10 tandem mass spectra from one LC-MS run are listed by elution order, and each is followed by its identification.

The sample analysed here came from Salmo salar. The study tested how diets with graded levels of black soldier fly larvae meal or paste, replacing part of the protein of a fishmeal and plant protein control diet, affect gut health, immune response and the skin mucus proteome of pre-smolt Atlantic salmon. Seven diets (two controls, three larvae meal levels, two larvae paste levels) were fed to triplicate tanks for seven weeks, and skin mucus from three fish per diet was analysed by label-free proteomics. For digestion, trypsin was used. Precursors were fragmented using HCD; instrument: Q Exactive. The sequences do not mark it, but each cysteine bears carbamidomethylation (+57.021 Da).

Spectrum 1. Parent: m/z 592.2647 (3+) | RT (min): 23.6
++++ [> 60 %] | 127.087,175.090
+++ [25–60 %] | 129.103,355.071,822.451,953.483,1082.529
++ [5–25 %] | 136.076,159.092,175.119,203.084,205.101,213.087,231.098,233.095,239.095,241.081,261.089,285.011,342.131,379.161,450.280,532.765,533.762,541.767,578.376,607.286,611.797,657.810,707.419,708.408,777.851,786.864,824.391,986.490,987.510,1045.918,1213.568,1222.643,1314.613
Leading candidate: AMEETMEMDEKKFR (0.99)
Modified residues: none; Observed mass: 1773.772 Da; Order not shown by the fragments: A1-M2, K12-F13
Peak identities:
- a2, 175.090
- y1, 175.119
- b2, 203.084
- internal-TM-CO, 205.101
- internal-ET-H2O, 213.087
- internal-ET, 231.098
- internal-TM, 233.095
- internal-ME, 261.089
- y3, 450.280
- y8-H2O 2+, 532.765
- y8 2+, 541.767
- y4, 578.376
- y9 2+, 607.286
- y10 2+, 657.810
- y5, 707.419
- y12-H2O 2+, 777.851
- y12 2+, 786.864
- y6, 822.451
- y7, 953.483
- y8, 1082.529
- y9, 1213.568
- y10, 1314.613

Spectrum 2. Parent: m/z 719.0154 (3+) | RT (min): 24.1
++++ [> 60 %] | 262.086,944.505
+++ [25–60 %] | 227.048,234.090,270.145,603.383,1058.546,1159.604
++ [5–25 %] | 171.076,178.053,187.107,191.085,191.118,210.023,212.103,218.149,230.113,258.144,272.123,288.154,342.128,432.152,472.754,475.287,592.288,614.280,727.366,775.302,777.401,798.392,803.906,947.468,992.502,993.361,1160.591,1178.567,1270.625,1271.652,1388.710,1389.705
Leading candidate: TCTSVAFTQTNPEDKGSLAK (0.90)
Modified residues: only the fixed ones; Observed mass: 2154.024 Da; Order not shown by the fragments: T1-C2, T3-V5, A6-F7, T8-Q9, P12-D14, G16-L18, A19-K20
Peak identities:
- internal-SV, 187.107
- internal-NP, 212.103
- y2, 218.149
- internal-TQ, 230.113
- a2, 234.090
- internal-SVA, 258.144
- b2, 262.086
- internal-TSV-H2O, 270.145
- internal-TSV, 288.154
- internal-PED, 342.128
- b4-H2O, 432.152
- y9 2+, 472.754
- y5, 475.287
- y6, 603.383
- internal-PEDKGS, 614.280
- y15 2+, 803.906
- y9, 944.505
- y10, 1058.546
- y11, 1159.604
- y12-NH3, 1270.625
- y13, 1388.710
- y13 13C, 1389.705

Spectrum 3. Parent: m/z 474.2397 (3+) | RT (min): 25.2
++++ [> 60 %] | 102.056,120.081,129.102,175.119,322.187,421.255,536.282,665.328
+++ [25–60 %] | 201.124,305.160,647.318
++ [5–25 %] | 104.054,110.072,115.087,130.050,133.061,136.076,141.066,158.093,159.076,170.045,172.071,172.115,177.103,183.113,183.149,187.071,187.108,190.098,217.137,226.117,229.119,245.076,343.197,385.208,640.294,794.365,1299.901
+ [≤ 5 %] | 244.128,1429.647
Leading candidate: VKDLNGEEDVFR (0.98)
Modified residues: none; Observed mass: 1419.697 Da; Order not shown by the fragments: V1-D3, L4-G6
Peak identities:
- imm E, 102.056
- imm F, 120.081
- y1-NH3, 158.093
- internal-GE-CO, 159.076
- internal-NG, 172.071
- y1, 175.119
- internal-GE, 187.071
- internal-DL-CO, 201.124
- internal-DL, 229.119
- internal-KD, 244.128
- internal-ED, 245.076
- y2-NH3, 305.160
- y2, 322.187
- b3, 343.197
- y3, 421.255
- y4, 536.282
- y5-H2O, 647.318
- y5, 665.328
- y6, 794.365

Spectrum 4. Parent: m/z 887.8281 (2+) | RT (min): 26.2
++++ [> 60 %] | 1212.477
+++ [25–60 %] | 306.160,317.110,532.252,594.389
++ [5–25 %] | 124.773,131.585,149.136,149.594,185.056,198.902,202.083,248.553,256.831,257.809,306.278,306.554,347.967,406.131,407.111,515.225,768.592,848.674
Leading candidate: SNDMDGSGCMSTPEMR (0.90)
Modified residues: only the fixed ones; Observed mass: 1773.642 Da; Order not shown by the fragments: S1-N2, M4-D5, G6-T12, P13-E14, M15-R16
Peak identities:
- b2-NH3, 185.056
- b2, 202.083
- y2, 306.160
- b3, 317.110
- y4-NH3, 515.225
- y4, 532.252
- y11, 1212.477

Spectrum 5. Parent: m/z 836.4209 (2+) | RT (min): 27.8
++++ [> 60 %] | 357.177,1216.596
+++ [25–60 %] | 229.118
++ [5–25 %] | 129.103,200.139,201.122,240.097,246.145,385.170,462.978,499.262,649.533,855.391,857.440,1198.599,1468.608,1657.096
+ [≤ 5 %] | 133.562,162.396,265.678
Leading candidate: VEQVPFDSSALHTNK (0.90)
Modified residues: none; Observed mass: 1670.827 Da; Order not shown by the fragments: V1-E2, P5-D7, S8-L11, H12-K15
Peak identities:
- y1-H2O, 129.103
- a2, 201.122
- b2, 229.118
- b3, 357.177
- y4, 499.262
- y8, 857.440
- y11, 1216.596

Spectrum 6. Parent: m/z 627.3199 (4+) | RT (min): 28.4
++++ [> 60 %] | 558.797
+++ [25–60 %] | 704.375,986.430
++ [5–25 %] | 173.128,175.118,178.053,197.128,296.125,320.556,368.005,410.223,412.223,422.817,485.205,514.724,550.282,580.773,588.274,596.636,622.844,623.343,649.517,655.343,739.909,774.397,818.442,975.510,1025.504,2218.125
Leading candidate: WNRTPSEDLYKPLRAEGGNFR (0.90)
Modified residues: none; Observed mass: 2505.250 Da; Order not shown by the fragments: W1-D8, P12-F20
Peak identities:
- y1, 175.118
- b8-NH3 2+, 485.205
- y10 2+, 558.797
- y11 2+, 622.844
- y11 2+ 13C, 623.343
- y12 2+, 704.375
- b8, 986.430

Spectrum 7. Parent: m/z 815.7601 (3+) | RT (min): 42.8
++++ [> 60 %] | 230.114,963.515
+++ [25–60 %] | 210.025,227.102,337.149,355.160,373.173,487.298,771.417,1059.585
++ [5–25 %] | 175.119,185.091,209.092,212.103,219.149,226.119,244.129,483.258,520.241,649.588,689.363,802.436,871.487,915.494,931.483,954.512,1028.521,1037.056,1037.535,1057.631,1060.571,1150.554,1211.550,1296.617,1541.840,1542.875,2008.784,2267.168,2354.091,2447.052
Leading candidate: [+42.0106]-TTQFPSLSPEQKKELSDIAQR (0.99)
Modified residues: acetylation on the N-terminus; Observed mass: 2444.258 Da; Order not shown by the fragments: T1-Q3, P5-S6, L7-S8, P9-K12, S16-D17, I18-Q20
Peak identities:
- y1, 175.119
- internal-PS, 185.091
- internal-TQ-H2O, 212.103
- b2-H2O, 227.102
- internal-TQ, 230.114
- b3-H2O, 355.160
- b3, 373.173
- internal-PEQK, 483.258
- y4, 487.298
- b4, 520.241
- y6, 689.363
- y13 2+, 771.417
- y7, 802.436
- y15 2+, 871.487
- y8, 931.483
- y17-H2O 2+, 954.512
- y17 2+, 963.515
- y18-NH3 2+, 1028.521
- y18 2+, 1037.056
- y9, 1059.585
- y13, 1541.840

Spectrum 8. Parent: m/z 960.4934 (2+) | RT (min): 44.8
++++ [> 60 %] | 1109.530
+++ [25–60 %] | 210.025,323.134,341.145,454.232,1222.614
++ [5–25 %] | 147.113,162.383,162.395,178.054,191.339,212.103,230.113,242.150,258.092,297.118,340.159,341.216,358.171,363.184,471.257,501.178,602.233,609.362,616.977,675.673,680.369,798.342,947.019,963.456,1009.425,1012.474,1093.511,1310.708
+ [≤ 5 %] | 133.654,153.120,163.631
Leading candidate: QTQIQVLPCGGETTLFK (0.90)
Modified residues: only the fixed ones; Observed mass: 1918.972 Da; Order not shown by the fragments: Q1-T2, Q5-V6, C9-E12, T13-F16
Peak identities:
- y1, 147.113
- b2-H2O, 212.103
- b2, 230.113
- internal-QI, 242.150
- internal-PC, 258.092
- b3-H2O, 340.159
- b3-NH3, 341.145
- internal-IQV, 341.216
- b3, 358.171
- b4-NH3, 454.232
- b4, 471.257
- internal-PCGGE, 501.178
- y5, 609.362
- b6-H2O, 680.369
- y9, 1012.474
- y10, 1109.530
- y11, 1222.614

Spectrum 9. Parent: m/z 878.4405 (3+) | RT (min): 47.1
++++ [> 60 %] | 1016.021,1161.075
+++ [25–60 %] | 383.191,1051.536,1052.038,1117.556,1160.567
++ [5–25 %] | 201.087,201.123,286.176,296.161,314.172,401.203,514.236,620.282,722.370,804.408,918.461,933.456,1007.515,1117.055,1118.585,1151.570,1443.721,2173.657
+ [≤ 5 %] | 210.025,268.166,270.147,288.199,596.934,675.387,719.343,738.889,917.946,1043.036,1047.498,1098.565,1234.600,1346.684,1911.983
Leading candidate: [+42.0106]-ASLSMAPVNIFRQGADEEKAETAR (0.90)
Modified residues: acetylation on the N-terminus; Observed mass: 2632.300 Da; Order not shown by the fragments: A1-S2, P7-V8, N9-D16, K19-R24
Peak identities:
- b2, 201.087
- internal-SL, 201.123
- internal-APV, 268.166
- a3, 286.176
- b3-H2O, 296.161
- b3, 314.172
- b4-H2O, 383.191
- b4, 401.203
- b5-H2O, 514.236
- y6, 675.387
- y7, 804.408
- y16 2+, 917.946
- y8, 933.456
- y18-NH3 2+, 1007.515
- y18 2+, 1016.021
- y19-NH3 2+, 1043.036
- y19 2+, 1051.536
- y19 2+ 13C, 1052.038
- y20 2+, 1117.055
- y21-H2O 2+, 1151.570
- y21 2+, 1160.567
- y21 2+ 13C, 1161.075

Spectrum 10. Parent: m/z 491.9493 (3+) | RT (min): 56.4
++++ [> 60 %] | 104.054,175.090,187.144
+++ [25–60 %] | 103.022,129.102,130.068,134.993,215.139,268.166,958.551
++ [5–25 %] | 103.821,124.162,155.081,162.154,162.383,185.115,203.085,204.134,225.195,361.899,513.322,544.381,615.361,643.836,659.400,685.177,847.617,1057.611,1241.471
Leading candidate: MATLVDAIDKVLGK (0.90)
Modified residues: none; Observed mass: 1472.826 Da; Order not shown by the fragments: M1-A2, T3-L4, D6-I8, K10-L12, G13-K14
Peak identities:
- imm M, 104.054
- y1-H2O, 129.102
- a2, 175.090
- b2, 203.085
- y2, 204.134
- y5, 544.381
- y6, 659.400
- y9, 958.551
- y10, 1057.611